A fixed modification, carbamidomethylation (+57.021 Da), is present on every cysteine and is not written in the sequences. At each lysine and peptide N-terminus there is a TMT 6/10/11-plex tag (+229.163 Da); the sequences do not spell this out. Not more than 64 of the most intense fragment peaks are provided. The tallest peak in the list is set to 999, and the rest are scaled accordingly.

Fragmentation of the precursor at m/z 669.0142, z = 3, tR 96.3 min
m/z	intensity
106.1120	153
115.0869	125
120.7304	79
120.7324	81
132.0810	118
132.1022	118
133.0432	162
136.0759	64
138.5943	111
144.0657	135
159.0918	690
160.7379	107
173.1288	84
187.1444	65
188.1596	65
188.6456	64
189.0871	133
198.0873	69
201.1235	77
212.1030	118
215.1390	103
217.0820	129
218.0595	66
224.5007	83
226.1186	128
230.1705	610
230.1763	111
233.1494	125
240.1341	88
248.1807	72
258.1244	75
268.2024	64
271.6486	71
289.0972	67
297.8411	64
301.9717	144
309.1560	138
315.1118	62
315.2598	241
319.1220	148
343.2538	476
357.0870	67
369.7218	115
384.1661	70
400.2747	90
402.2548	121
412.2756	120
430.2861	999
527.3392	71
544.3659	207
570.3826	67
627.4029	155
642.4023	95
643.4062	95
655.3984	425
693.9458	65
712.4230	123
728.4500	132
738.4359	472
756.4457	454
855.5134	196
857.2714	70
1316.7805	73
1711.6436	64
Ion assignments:
mz,ion
132.1022,y1
133.0432,imm(C(cam))
159.0918,imm(W)
173.1288,internal-TV-CO
189.0871,internal-DT-CO
201.1235,internal-TV
215.1390,y2-H2O
217.0820,internal-DT
218.0595,internal-GC
226.1186,internal-PQ
230.1705,cleaved tag
233.1494,y2
258.1244,internal-WA
289.0972,internal-AGC
315.2598,a1
343.2538,b1
412.2756,b2-H2O
430.2861,b2
527.3392,b3
627.4029,a4
655.3984,b4
728.4500,a5
738.4359,b5-H2O
756.4457,b5
855.5134,b6
Call: LSPQTVLGSAGCWADTL [near certain]
Modifications: only the fixed ones
Formula: C85[13C]4H142N21[15N]O28S
Theoretical neutral mass: 2004.0189 Da
Error: +0.9 ppm
Matched intensity: 63%
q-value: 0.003
Taxon: Drosophila melanogaster
Peptide ends: one end was not made by the enzyme

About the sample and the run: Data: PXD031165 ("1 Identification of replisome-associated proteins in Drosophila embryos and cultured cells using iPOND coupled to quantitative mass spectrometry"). The material is from Drosophila melanogaster. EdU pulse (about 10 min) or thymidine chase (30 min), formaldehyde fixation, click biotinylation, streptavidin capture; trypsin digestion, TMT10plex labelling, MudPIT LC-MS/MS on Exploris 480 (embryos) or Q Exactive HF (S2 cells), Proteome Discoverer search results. Conditions of this sample: material: whole embryos; time: 3-5 h after egg laying (post-MZT); extract: iPOND streptavidin pull-down of EdU-labelled nascent chromatin; multiplexed conditions: EdU pulse and thymidine chase replicates. Digested with trypsin. The experiment used HCD for fragmentation.